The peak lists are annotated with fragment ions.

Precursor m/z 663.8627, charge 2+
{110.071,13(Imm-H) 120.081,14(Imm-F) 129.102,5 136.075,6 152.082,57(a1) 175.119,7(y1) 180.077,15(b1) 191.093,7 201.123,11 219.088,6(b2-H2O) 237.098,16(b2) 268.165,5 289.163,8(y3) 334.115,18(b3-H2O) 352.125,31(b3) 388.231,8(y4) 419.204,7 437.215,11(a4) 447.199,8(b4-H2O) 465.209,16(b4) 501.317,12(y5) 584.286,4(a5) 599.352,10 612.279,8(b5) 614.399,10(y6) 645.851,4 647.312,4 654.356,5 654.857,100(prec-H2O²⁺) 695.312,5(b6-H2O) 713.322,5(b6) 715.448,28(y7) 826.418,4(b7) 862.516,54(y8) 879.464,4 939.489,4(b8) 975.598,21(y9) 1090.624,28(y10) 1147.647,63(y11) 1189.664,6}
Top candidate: (ac)-HGDIFTILVGGR (confident)
Mods: acetylation on the N-terminus; Calculated monoisotopic mass: 1325.7092 Da; Precursor error: +1.3 ppm

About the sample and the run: The sample analysed here came from Homo sapiens. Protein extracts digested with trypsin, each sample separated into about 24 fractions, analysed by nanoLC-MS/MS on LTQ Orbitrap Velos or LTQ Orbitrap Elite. Peptides were produced with trypsin as the protease. Precursors were fragmented using HCD.